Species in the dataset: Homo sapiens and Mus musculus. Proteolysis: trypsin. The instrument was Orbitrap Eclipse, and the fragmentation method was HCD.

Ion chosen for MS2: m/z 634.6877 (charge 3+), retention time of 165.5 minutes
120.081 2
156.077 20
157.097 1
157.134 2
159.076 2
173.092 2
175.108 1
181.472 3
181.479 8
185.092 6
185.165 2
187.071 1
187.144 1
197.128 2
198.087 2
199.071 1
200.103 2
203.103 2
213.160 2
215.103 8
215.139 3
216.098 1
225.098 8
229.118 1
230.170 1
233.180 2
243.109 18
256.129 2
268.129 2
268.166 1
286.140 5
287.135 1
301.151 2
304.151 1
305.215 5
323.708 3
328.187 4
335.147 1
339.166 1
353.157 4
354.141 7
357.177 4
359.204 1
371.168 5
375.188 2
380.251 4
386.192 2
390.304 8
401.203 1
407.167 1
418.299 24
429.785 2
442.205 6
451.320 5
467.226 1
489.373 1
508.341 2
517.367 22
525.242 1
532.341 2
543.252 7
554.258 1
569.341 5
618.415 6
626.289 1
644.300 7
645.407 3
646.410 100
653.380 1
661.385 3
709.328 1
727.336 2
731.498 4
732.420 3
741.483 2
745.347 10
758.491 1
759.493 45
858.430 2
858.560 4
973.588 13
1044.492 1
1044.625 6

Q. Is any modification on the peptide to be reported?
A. Yes, list a TMTpro tag on the N-terminus.

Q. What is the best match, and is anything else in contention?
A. [+304.2071]-IVEIVDAITTTAQSH (99%)

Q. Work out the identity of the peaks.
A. y1 +H = 156.08; y2 +S = 243.11; y3 +Q = 371.17; y4 +A = 442.21; y5 +T = 543.25; y6 +T = 644.30; y7 +T = 745.35; y8 +I = 858.43; y10 +DA = 1044.49; b1 +[+304.2071]-I = 418.30; b2 +V = 517.37; b3 +E = 646.41; b4 +I = 759.49; b5 +V = 858.56; b6 +D = 973.59; b7 +A = 1044.63; y2-H2O = 225.10; y3-H2O = 353.16; y3-NH3 = 354.14; y5-H2O = 525.24; y6-H2O = 626.29; y7-H2O = 727.34; b4-H2O = 741.48; a1 = 390.30; a2 = 489.37; a3 = 618.42; a4 = 731.50; int DA-CO = 159.08; int TA = 173.09; int TT-CO = 175.11; int TT-H2O = 185.09; int IV-CO = 185.17; int DA = 187.07; int IT-CO = 187.14; int IT-H2O = 197.13; int QS-H2O = 198.09; int AQ = 200.10; int TT = 203.10; int IV = 213.16; int VD = 215.10; int IT = 215.14; int QS = 216.10; int VE = 229.12; int VDA = 286.14; int AQS = 287.14; int TAQ = 301.15; int TTT = 304.15; int IVD = 328.19; int TTTA = 375.19; int DAIT = 401.20; intact tag = 305.22

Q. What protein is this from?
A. ATP-dependent 6-phosphofructokinase, muscle type (Pfkm, P47857, Mus musculus), residues 185 to 199.